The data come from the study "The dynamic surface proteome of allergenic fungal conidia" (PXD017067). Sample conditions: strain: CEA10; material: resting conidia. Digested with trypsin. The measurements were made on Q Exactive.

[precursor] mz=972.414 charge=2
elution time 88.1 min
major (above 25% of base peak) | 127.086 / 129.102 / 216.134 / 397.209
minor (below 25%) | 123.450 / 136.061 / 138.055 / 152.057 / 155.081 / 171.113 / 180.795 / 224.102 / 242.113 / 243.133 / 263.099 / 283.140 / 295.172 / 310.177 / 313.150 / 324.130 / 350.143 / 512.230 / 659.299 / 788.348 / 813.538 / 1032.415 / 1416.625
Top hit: GPSGNDGGNSAEIEFDSKY (prob. 0.90)
Backbone bonds with an ion: 8 of 18
Precursor neutral mass: 1942.813 Da
Assignments: 127.086 a2, 155.081 b2, 224.102 b3-H2O, 242.113 b3, 310.177 y2, 397.209 y3, 512.230 y4, 659.299 y5, 788.348 y6, 1416.625 y13